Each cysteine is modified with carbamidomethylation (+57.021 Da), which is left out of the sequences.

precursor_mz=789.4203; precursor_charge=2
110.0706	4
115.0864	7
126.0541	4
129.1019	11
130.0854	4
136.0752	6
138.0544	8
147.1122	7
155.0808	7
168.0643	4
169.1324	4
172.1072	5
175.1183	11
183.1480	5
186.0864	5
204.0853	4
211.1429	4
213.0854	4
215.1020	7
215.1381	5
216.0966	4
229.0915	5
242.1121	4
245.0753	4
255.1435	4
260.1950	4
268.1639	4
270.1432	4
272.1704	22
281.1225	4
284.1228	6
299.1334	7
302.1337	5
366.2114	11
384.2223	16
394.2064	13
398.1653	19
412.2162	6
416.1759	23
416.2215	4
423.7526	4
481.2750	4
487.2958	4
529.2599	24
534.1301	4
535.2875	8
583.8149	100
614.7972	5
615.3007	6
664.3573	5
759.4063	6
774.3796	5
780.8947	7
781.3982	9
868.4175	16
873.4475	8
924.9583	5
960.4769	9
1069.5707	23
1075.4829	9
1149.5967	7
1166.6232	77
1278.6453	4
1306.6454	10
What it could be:
  GSGPLPPVNSLQQQR | 90%
Calculated monoisotopic mass: 1576.8322 Da | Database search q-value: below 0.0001 | Protein: VPS37A subunit of ESCRT-I (VPS37A, A0A671TWD3) | Location: 10-24 | Observed mass: 1576.826 Da
Peak labels:
155.08  internal GP
175.12  y1
183.15  internal PL-28
211.14  internal PL
242.11  internal SGP
268.16  internal GPL
281.12  b4-18
299.13  b4
384.22  a5
394.21  b5-18
412.22  b5
535.29  y9^2
583.81  y10^2
759.41  y6
873.45  y7
1069.57  y9
1149.60  y10-17
1166.62  y10

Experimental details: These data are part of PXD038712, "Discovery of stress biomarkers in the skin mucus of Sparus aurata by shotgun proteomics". The sample analysed here came from Sparus aurata. Sample conditions: material: skin mucus; treatment: hypoxia. Peptides were produced with trypsin as the protease. Mass spectrometer: Q Exactive.